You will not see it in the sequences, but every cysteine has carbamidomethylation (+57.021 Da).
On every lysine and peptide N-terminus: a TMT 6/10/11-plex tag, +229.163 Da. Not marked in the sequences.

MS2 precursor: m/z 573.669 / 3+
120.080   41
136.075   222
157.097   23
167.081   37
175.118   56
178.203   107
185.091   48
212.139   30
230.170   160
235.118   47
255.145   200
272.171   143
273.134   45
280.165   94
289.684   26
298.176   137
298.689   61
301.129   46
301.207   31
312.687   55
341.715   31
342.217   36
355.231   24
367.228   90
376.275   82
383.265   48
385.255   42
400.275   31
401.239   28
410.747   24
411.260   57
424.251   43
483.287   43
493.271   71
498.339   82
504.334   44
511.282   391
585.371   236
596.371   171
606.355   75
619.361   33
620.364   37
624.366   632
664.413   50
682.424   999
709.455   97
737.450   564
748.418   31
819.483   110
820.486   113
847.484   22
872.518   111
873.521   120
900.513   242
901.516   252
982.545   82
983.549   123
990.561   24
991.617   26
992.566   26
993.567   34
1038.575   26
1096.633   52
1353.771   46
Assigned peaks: 136.075 = Imm-Y | 157.097 = internal-PS-CO | 167.081 = internal-PS-H2O | 175.118 = y1 | 185.091 = internal-PS | 230.170 = cleaved tag | 235.118 = internal-HP | 255.145 = y2-NH3 | 272.171 = y2 | 273.134 = internal-YH-CO | 280.165 = internal-PSL-H2O | 298.176 = internal-PSL | 301.129 = internal-YH | 312.687 = b4 2+ | 341.715 = y6 2+ | 367.228 = b1 | 385.255 = y3 | 401.239 = y7-H2O 2+ | 411.260 = internal-PSLL | 424.251 = b2 | 483.287 = a3 | 493.271 = b3-H2O | 498.339 = y4 | 511.282 = b3 | 585.371 = y5 | 596.371 = a4 | 606.355 = b4-H2O | 624.366 = b4 | 664.413 = y6-H2O | 682.424 = y6 | 709.455 = a5 | 737.450 = b5 | 819.483 = y7 | 820.486 = y7 isotope | 872.518 = a6 | 873.521 = a6 isotope | 900.513 = b6 | 901.516 = b6 isotope | 982.545 = y8
Interpretation: HGSIIYHPSLLPR
Probability: 99%
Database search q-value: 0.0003; Order not shown by the fragments: none

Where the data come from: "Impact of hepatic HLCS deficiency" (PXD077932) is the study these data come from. Species of origin: Mus musculus. Sample details: run type: fraction series; material: liver; genotype: Hlcs floxed; time: 24 h fasted; tmt mix: eGFP-injected control and iCre-injected Hlcs liver knockout; fraction: 8. Proteolysis was carried out with trypsin. Data were collected with HCD fragmentation on Orbitrap Fusion Lumos.